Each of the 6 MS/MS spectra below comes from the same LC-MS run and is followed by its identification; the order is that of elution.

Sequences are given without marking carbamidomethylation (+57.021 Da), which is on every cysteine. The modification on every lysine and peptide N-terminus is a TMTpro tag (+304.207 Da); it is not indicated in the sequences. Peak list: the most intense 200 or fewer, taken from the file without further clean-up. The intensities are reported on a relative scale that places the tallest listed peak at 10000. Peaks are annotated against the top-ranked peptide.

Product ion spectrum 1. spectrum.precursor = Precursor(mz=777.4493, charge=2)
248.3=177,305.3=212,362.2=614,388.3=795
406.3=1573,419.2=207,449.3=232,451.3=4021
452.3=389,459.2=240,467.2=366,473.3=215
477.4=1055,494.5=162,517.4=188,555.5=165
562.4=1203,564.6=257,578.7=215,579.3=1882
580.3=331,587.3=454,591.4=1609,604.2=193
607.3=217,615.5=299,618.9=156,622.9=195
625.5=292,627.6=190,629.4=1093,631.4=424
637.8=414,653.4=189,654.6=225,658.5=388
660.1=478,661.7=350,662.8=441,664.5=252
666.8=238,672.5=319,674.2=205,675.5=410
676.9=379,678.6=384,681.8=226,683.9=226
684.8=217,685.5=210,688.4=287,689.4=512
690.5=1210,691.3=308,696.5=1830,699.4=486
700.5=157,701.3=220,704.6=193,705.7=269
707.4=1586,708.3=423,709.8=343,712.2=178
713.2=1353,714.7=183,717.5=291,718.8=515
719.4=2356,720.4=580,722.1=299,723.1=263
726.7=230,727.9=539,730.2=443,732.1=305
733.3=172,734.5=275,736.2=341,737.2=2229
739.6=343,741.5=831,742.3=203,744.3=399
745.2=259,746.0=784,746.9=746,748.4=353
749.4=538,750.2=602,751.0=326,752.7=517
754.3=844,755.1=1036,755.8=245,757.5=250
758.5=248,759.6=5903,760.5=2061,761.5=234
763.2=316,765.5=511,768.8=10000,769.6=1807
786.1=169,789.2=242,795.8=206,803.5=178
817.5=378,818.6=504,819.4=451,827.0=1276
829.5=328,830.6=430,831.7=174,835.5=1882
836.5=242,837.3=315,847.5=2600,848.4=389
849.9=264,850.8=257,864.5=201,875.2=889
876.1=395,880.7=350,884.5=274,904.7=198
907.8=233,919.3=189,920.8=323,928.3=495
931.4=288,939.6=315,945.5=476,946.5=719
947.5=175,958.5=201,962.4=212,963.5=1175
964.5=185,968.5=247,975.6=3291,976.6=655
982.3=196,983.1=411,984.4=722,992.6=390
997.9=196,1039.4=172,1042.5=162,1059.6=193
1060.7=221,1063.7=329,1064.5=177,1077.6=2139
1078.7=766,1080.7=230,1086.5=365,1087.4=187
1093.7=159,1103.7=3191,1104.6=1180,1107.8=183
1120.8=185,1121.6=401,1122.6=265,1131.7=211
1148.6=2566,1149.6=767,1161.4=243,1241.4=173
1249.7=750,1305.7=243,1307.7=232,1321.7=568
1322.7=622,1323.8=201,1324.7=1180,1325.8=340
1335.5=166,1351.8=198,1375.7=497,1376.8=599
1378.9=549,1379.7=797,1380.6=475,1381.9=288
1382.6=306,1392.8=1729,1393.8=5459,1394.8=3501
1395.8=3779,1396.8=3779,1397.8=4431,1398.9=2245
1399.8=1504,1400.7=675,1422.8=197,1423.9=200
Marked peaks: 451.3 = y1 +K, 579.3 = y2 +Q, 707.4 = y3 +Q, 835.5 = y4 +Q, 963.5 = y5 +Q, 1077.6 = y6 +N, 1148.6 = y7 +A, 406.3 = b1 +T, 477.4 = b2 +A, 591.4 = b3 +N, 719.4 = b4 +Q, 847.5 = b5 +Q, 975.6 = b6 +Q, 1103.7 = b7 +Q, 562.4 = y2-NH3, 689.4 = y3-H2O, 690.5 = y3-NH3, 946.5 = y5-NH3, 829.5 = b5-H2O, 958.5 = b6-NH3, 449.3 = a2, 768.8 = p-H2O++, 452.3 = y1 isotope, 580.3 = y2 isotope, 691.3 = y3-NH3 isotope, 708.3 = y3 isotope, 720.4 = b4 isotope, 836.5 = y4 isotope, 848.4 = b5 isotope, 964.5 = y5 isotope, 976.6 = b6 isotope, 1078.7 = y6 isotope, 1104.6 = b7 isotope, 1149.6 = y7 isotope
Suggested sequence: TANQQQQK
Confidence in the match: 0.99

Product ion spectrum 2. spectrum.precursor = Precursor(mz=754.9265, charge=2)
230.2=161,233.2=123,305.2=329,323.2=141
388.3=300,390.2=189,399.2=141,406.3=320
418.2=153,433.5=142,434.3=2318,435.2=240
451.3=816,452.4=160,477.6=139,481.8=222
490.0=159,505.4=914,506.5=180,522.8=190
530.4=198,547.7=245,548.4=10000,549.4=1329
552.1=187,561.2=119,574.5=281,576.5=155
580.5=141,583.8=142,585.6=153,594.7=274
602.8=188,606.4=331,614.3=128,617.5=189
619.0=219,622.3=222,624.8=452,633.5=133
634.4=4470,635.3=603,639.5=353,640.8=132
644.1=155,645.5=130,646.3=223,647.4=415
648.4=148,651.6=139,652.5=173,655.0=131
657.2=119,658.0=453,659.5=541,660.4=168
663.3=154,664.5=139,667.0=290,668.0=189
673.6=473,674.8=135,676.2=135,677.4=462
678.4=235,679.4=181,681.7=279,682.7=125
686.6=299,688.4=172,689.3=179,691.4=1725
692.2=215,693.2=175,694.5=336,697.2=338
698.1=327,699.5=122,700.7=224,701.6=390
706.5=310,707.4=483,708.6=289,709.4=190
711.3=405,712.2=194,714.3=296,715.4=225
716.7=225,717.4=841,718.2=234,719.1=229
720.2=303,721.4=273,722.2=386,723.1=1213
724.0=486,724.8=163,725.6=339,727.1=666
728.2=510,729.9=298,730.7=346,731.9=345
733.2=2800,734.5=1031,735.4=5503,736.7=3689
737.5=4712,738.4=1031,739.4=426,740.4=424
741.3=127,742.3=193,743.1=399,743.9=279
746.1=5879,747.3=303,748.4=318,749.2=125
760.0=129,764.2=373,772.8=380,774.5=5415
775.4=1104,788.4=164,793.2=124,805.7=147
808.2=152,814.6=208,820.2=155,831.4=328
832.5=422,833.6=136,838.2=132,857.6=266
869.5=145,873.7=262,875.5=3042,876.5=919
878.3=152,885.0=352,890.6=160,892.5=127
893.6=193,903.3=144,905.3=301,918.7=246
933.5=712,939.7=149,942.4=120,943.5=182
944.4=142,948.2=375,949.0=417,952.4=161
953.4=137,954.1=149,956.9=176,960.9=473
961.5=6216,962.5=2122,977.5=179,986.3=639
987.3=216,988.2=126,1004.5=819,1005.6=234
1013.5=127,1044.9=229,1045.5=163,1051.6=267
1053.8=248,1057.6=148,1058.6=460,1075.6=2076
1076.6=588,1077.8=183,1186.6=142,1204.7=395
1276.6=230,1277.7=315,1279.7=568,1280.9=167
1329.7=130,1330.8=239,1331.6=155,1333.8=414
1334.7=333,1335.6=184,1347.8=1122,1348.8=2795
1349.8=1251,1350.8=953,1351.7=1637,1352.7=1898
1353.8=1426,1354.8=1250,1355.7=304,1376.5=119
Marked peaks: 451.3 = y1 +K, 548.4 = y2 +P, 677.4 = y3 +E, 774.5 = y4 +P, 875.5 = y5 +T, 1004.5 = y6 +E, 1075.6 = y7 +A, 434.3 = b1 +E, 505.4 = b2 +A, 634.4 = b3 +E, 735.4 = b4 +T, 832.5 = b5 +P, 961.5 = b6 +E, 659.5 = y3-H2O, 717.4 = b4-H2O, 406.3 = a1, 606.4 = a3, 707.4 = a4, 933.5 = a6, 746.1 = p-H2O++, 435.2 = b1 isotope, 452.4 = y1 isotope, 506.5 = b2 isotope, 549.4 = y2 isotope, 635.3 = b3 isotope, 678.4 = y3 isotope, 775.4 = y4 isotope, 833.6 = b5 isotope, 876.5 = y5 isotope, 962.5 = b6 isotope, 1005.6 = y6 isotope, 1076.6 = y7 isotope
Suggested sequence: EAETPEPK
Confidence in the match: 0.99

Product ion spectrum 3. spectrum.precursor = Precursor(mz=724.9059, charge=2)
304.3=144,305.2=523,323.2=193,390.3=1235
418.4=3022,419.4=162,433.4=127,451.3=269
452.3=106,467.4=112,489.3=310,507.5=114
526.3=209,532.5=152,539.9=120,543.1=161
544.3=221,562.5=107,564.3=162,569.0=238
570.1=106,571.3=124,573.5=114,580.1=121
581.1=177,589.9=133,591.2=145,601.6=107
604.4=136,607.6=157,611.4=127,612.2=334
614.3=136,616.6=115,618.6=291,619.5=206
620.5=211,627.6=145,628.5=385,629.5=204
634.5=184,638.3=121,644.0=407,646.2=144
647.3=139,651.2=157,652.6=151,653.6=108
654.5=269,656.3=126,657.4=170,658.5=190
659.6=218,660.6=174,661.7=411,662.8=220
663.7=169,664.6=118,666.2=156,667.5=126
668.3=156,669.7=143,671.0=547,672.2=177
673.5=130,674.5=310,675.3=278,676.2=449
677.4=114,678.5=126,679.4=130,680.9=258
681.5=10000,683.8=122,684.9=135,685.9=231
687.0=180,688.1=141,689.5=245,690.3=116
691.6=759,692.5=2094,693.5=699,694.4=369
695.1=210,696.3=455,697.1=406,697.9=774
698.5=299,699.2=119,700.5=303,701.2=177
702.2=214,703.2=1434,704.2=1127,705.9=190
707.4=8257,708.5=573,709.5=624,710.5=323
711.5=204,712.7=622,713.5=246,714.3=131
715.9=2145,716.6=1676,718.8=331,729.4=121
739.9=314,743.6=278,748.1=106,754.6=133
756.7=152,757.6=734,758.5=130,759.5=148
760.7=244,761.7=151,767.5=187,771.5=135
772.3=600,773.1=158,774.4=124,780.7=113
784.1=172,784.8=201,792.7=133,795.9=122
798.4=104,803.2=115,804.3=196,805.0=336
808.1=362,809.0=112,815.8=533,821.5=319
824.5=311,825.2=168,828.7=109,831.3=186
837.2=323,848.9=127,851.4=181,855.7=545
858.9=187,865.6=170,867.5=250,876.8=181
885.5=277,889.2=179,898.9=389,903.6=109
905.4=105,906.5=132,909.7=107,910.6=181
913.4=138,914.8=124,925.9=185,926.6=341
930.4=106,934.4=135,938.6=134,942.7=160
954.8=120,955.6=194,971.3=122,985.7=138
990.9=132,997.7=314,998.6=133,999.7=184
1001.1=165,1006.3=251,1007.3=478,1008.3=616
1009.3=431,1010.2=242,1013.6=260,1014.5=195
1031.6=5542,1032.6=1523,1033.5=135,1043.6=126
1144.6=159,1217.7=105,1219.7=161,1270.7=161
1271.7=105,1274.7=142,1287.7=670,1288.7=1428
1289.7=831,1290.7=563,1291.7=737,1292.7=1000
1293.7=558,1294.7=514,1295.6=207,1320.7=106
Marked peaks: 692.5 = y7, 821.5 = y8 +E, 1031.6 = y10 +PL, 418.4 = b1 +L, 628.5 = b3 +PL, 757.6 = b4 +E, 885.5 = b5 +Q, 489.3 = y5-H2O, 674.5 = y7-H2O, 1013.6 = y10-H2O, 867.5 = b5-H2O, 390.3 = a1, 715.9 = p-H2O++, 419.4 = b1 isotope, 629.5 = b3 isotope, 693.5 = y7 isotope, 758.5 = b4 isotope, 1014.5 = y10-H2O isotope, 1032.6 = y10 isotope
Suggested sequence: LPLEQGTGSSR
Confidence in the match: 0.90

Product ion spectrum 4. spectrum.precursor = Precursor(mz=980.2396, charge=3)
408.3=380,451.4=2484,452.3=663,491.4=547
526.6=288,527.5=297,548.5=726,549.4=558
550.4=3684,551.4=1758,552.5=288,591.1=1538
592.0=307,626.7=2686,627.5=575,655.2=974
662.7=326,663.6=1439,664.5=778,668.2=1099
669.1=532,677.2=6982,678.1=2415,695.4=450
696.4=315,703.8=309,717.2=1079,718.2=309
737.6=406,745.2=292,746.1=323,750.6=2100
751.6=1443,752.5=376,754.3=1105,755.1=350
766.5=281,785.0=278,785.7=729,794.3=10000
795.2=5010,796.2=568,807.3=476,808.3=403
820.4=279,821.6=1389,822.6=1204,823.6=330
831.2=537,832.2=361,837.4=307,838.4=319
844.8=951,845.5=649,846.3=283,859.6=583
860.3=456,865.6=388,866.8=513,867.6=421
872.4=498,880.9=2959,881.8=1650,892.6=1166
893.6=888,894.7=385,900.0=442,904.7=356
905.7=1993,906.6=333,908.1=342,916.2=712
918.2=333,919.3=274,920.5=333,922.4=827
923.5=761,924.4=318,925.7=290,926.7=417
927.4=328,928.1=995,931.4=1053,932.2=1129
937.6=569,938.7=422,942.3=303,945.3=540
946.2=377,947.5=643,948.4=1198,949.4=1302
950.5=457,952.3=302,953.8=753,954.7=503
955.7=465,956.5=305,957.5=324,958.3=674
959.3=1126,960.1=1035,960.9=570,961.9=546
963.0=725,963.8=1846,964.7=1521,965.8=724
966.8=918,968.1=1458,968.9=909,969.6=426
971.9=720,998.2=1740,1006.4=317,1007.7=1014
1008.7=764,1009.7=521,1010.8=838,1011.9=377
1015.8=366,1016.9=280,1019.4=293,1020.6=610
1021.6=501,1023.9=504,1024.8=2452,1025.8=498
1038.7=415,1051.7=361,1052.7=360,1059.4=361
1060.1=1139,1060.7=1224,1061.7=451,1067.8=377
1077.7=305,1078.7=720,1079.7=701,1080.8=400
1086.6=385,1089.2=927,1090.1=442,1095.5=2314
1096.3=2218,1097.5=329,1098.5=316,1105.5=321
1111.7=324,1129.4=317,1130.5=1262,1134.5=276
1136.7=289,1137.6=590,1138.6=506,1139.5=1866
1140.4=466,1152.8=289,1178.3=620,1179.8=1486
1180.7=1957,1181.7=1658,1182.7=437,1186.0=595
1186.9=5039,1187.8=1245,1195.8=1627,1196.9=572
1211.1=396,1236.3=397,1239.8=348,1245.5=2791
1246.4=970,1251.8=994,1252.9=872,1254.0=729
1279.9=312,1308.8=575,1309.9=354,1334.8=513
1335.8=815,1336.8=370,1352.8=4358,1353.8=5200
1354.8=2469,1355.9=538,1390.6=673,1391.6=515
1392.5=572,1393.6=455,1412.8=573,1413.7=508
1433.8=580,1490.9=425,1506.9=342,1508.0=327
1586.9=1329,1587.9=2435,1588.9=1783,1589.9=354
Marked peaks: 451.4 = y1 +K, 550.4 = y2 +V, 663.6 = y3 +I, 750.6 = y4 +S, 821.6 = y5 +A, 892.6 = y6 +A, 1007.7 = y7 +D, 1078.7 = y8 +A, 1179.8 = y9 +T, 1335.8 = y11 +GV, 717.2 = y12++ +P, 1586.9 = y14 +PG, 794.3 = y14++, 844.8 = y15++ +T, 737.6 = b1 +K, 1051.7 = b5, 1180.7 = b6 +E, 591.1 = b6++, 1251.8 = b7 +A, 626.7 = b7++, 1352.8 = b8 +T, 677.2 = b8++, 1506.9 = b10 +PG, 880.9 = b13++ +PGV, 931.4 = b14++ +T, 966.8 = b15++ +A, 1095.5 = b18++ +DAA, 452.3 = y1 isotope, 551.4 = y2 isotope, 664.5 = y3 isotope, 1008.7 = y7 isotope, 1181.7 = b6 isotope, 1252.9 = b7 isotope, 1336.8 = y11 isotope, 1508.0 = b10 isotope
Suggested sequence: KATAAEATPGPGVTADAASIVK
Confidence in the match: 0.99

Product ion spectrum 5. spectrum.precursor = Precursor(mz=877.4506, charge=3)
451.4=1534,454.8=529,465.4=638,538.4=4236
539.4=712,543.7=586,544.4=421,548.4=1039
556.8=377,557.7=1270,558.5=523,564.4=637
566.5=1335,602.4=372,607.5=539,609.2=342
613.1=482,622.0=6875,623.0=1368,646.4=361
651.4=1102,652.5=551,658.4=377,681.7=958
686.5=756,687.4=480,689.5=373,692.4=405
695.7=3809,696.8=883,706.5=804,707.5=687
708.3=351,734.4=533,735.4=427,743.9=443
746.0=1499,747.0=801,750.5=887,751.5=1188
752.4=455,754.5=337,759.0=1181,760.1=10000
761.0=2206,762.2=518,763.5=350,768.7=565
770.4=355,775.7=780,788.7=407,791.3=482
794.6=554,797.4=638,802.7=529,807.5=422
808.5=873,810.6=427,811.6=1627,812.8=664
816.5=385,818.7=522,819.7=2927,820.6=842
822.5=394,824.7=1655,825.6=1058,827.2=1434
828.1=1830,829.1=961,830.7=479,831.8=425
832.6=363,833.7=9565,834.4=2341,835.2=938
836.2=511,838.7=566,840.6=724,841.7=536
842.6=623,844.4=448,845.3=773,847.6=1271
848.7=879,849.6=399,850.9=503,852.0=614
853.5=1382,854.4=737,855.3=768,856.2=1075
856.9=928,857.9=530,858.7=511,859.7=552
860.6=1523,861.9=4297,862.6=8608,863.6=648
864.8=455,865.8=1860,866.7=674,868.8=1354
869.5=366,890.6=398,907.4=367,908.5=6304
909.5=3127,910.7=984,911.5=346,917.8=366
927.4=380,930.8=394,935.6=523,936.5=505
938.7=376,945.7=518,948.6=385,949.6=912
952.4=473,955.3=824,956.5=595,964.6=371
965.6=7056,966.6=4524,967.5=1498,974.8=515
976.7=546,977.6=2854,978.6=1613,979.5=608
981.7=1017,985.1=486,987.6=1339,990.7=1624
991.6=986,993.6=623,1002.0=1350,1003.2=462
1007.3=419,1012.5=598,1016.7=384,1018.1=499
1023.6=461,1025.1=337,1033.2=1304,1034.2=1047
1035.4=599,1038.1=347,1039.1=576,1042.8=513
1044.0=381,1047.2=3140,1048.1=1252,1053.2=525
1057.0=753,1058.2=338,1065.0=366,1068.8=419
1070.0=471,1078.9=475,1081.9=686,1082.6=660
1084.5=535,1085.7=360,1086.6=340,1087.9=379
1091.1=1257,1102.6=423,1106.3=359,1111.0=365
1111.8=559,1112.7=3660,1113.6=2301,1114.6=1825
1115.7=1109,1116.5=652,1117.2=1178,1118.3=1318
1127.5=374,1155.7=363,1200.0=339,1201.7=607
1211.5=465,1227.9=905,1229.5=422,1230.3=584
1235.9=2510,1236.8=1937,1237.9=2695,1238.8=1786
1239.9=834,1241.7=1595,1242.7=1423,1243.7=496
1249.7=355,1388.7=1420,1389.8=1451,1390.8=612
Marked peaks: 451.4 = y1 +K, 538.4 = y2 +S, 651.4 = y3 +I, 811.6 = y4 +C, 908.5 = y5 +P, 965.6 = y6 +G, 1112.7 = y7 +F, 1241.7 = y8 +E, 1388.7 = y9 +F, 759.0 = y10++ +Q, 465.4 = b1 +C, 564.4 = b2 +V, 734.4 = b4 +GL, 977.6 = b6 +QD, 622.0 = b8++ +HQ, 1389.8 = b9 +F, 695.7 = b9++, 760.1 = b10++ +E, 833.7 = b11++ +F, 861.9 = b12++ +G, 990.7 = b14++ +PC, 1047.2 = b15++ +I, 706.5 = a4, 539.4 = y2 isotope, 652.5 = y3 isotope, 909.5 = y5 isotope, 966.6 = y6 isotope, 978.6 = b6 isotope, 1113.6 = y7 isotope, 1390.8 = b9 isotope
Suggested sequence: CVGLQDHQFEFGPCISK
Confidence in the match: 0.99

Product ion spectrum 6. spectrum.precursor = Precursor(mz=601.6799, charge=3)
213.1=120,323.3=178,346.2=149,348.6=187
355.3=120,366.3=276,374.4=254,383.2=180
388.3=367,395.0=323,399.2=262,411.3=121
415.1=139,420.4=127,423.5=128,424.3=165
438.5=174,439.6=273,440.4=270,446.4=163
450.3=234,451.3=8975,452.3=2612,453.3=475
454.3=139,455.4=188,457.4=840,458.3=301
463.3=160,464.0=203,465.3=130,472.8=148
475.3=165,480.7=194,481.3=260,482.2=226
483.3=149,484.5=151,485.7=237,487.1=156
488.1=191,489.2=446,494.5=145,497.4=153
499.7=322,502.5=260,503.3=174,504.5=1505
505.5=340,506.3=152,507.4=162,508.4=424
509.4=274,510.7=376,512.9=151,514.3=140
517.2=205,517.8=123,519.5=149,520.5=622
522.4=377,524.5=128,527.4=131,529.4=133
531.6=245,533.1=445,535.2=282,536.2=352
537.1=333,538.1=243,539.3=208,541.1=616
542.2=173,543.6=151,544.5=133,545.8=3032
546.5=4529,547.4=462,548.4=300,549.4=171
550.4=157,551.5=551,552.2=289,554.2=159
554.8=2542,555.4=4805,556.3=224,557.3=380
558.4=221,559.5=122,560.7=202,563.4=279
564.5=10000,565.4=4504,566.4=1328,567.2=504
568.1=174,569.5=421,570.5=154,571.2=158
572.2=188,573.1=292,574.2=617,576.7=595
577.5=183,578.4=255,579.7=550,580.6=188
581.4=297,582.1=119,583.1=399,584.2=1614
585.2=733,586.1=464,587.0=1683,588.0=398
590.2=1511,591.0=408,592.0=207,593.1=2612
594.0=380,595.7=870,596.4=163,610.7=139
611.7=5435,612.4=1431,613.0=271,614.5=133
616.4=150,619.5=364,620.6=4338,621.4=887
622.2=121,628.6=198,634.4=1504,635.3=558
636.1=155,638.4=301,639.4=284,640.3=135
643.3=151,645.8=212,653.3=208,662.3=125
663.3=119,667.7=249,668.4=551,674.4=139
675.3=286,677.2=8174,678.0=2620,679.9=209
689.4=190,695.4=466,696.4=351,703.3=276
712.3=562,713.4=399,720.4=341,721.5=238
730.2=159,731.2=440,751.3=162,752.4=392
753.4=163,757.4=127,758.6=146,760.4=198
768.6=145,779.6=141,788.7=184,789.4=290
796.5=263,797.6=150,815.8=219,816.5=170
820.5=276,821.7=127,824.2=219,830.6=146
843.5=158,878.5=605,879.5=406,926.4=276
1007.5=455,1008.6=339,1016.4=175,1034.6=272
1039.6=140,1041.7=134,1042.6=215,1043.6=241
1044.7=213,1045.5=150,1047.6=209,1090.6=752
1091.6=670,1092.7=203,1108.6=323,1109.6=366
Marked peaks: 451.3 = y1 +K, 564.5 = y2 +L, 695.4 = y3 +M, 796.5 = y4 +T, 634.4 = b3 +TLD, 878.5 = b5 +PF, 1007.5 = b6 +E, 504.5 = b6++, 1108.6 = b7 +T, 554.8 = b7++, 620.6 = b8++ +M, 677.2 = b9++ +L, 545.8 = b7-H2O++, 611.7 = b8-H2O++, 595.7 = p-H2O+++, 452.3 = y1 isotope, 565.4 = y2 isotope, 635.3 = b3 isotope, 797.6 = y4 isotope, 879.5 = b5 isotope, 1008.6 = b6 isotope
Suggested sequence: TLDPFETMLK
Confidence in the match: 0.99

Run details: The sample was prepared from Rattus norvegicus. Sample conditions: material: neurointermediate lobe of pituitary; strain: Sprague Dawley; fraction: 10. Digested with trypsin. Spectra were acquired by CID fragmentation; the instrument was Orbitrap Fusion Lumos. The fragment scans are low resolution (about ±0.5 m/z).